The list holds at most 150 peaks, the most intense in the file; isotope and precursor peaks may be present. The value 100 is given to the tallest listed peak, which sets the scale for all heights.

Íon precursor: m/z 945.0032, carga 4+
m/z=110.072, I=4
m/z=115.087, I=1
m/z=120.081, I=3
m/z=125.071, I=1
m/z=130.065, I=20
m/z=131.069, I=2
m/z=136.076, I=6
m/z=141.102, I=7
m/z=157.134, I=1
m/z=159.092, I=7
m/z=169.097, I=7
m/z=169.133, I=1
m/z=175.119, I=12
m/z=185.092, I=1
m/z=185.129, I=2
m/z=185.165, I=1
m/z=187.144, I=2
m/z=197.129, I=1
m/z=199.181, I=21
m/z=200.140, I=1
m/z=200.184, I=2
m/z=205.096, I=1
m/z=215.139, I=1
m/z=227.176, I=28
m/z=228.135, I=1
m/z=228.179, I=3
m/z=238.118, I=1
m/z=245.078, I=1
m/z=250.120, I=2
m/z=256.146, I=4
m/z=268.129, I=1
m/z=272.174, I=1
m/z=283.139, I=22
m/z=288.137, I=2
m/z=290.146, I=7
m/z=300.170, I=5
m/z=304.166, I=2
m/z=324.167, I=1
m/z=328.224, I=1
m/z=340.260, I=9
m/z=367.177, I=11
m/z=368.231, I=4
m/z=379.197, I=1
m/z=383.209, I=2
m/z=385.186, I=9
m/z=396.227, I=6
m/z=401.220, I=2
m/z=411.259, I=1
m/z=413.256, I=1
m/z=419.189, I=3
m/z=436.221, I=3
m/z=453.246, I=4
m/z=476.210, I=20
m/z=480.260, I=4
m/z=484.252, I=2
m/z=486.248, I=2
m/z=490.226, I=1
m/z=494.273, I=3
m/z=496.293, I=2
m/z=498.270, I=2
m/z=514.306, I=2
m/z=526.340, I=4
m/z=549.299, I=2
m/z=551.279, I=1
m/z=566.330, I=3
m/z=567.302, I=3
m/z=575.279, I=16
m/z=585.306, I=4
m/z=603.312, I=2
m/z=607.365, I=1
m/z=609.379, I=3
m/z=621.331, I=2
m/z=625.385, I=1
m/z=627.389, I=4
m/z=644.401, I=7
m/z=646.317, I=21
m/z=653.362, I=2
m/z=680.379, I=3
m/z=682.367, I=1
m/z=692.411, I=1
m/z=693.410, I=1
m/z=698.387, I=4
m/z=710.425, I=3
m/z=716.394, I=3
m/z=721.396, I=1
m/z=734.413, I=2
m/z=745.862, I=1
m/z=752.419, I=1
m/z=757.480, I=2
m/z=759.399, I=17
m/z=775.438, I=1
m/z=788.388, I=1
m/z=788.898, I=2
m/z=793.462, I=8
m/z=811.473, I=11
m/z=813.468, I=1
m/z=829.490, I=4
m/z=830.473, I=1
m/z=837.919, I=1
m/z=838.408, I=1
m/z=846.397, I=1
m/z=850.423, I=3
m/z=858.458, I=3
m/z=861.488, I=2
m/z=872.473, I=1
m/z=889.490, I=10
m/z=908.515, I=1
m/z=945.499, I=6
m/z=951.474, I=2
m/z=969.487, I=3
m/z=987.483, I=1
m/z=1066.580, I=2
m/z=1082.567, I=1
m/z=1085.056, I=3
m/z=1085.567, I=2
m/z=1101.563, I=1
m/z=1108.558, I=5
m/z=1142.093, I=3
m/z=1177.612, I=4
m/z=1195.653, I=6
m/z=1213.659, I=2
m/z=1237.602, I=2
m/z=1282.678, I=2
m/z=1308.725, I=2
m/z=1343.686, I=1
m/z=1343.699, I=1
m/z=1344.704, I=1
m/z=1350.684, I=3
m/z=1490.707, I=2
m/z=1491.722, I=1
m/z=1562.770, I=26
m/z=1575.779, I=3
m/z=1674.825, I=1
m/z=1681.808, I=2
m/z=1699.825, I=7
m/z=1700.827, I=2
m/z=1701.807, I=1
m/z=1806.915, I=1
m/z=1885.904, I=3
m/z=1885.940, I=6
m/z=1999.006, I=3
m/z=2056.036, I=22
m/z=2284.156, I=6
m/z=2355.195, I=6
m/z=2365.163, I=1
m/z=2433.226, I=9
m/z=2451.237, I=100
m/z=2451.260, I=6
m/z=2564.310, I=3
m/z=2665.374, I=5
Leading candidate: IIIWTTTPWTIPANLGISVHPDLEYSVIAVGEDR
ID confidence: high
Mods: none
Elemental formula: C175H270N42O51
Precursor mass error: +0.3 ppm
Cleavages seen: 27 of 33
Observed mass: 3775.984 Da
Annotated peaks: [(110.072, "imm H"), (136.076, "imm Y"), (141.102, "int(PA-CO)"), (157.134, "int(IA-CO)"), (159.092, "imm W"), (169.097, "int(PA)"), (175.119, "y1"), (185.129, "int(IA)"), (187.144, "int(TI-CO)"), (197.129, "int(TI-H2O)"), (199.181, "a2"), (200.140, "int(NL-CO)"), (200.184, "a2 isotope"), (215.139, "int(TI)"), (227.176, "b2"), (228.135, "int(NL)"), (228.179, "b2 isotope"), (245.078, "int(ED)"), (272.174, "int(IW-CO)"), (283.139, "int(PAN)"), (288.137, "int(WT)"), (290.146, "y2"), (300.170, "int(IW)"), (324.167, "int(SVH)"), (340.260, "b3"), (367.177, "int(TPW-H2O)"), (383.209, "int(IWT-H2O)"), (385.186, "int(TPW)"), (396.227, "int(IPAN)"), (401.220, "int(IWT)"), (413.256, "int(IIW)"), (419.189, "y3"), (453.246, "int(PANLG)"), (476.210, "y4"), (490.226, "int(WTTT)"), (498.270, "int(PWTI)"), (514.306, "int(IIWT)"), (526.340, "b4"), (566.330, "int(PANLGI)"), (575.279, "y5"), (609.379, "b5-H2O"), (627.389, "b5"), (646.317, "y6"), (710.425, "b6-H2O"), (759.399, "y7"), (811.473, "b7-H2O"), (829.490, "b7"), (850.423, "y15²⁺"), (858.458, "y8"), (908.515, "b8-H2O"), (1085.056, "y20²⁺"), (1085.567, "y20²⁺ isotope"), (1108.558, "y10"), (1142.093, "y21²⁺"), (1177.612, "y22²⁺"), (1195.653, "b10-H2O"), (1213.659, "b10"), (1237.602, "y11"), (1282.678, "y24²⁺"), (1308.725, "b11-H2O"), (1350.684, "y12"), (1562.770, "y14"), (1575.779, "y29²⁺"), (1681.808, "y15-H2O"), (1699.825, "y15"), (1700.827, "y15 isotope"), (1885.940, "y17"), (1999.006, "y18"), (2056.036, "y19"), (2433.226, "y23-H2O"), (2451.260, "y23"), (2564.310, "y24"), (2665.374, "y25")]

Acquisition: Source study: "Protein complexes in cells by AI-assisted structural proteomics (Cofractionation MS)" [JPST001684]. This one is from Bacillus subtilis subsp. subtilis str. 168. Sample conditions: strain: 168. The proteins had been digested by trypsin. Data were collected on Q Exactive.